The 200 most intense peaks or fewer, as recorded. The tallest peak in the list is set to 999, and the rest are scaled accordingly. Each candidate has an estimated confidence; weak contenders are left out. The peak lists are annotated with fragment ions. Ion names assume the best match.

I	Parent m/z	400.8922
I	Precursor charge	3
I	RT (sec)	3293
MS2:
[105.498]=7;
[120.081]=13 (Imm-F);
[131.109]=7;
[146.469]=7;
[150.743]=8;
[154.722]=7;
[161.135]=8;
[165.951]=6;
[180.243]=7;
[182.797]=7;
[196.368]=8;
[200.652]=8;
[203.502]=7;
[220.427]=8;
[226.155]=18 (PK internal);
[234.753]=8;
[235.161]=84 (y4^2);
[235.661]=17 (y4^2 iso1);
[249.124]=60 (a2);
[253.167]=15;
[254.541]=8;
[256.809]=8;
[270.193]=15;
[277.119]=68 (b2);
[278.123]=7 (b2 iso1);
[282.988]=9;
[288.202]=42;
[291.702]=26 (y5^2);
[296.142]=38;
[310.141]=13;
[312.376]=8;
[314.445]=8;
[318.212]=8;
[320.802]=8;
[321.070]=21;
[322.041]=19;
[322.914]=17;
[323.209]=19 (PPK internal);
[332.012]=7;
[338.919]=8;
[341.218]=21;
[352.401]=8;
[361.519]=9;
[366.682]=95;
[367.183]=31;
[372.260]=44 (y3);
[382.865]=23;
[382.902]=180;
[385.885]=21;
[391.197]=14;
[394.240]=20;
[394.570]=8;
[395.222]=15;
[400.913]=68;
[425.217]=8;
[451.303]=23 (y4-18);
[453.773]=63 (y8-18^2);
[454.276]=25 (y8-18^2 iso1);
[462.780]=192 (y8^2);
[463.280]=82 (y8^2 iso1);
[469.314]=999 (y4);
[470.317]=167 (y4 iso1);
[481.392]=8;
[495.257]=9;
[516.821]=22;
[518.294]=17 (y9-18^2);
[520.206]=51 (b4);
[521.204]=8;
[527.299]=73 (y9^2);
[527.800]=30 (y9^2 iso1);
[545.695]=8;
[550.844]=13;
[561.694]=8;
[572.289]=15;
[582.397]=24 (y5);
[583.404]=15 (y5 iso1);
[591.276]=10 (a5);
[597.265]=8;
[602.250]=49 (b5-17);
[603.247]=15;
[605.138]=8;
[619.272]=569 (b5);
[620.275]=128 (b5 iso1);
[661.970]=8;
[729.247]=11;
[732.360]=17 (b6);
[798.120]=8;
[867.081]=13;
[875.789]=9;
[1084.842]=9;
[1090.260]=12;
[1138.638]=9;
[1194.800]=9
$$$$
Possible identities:
1. FEENVLPPKK | 0.99
PTMs: none
Elemental formula: C56H89N13O16
Explained intensity: 73%
Backbone bonds with an ion: 6 of 9
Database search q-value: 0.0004
Taxon: Homo sapiens
Order not shown by the fragments: E3-N4, P8-K10

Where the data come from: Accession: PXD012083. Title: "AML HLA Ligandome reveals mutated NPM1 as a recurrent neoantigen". The biological material was derived from Homo sapiens. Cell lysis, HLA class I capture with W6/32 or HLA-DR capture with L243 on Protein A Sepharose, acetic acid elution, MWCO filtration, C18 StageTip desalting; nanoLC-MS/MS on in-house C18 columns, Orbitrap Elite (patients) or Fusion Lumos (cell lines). Sample conditions: material: peripheral blood mononuclear cells; clinical group: acute myeloid leukemia; extract: HLA-bound peptides (immunoprecipitation). Digestion enzyme: none used. The peptide ions were fragmented by CID.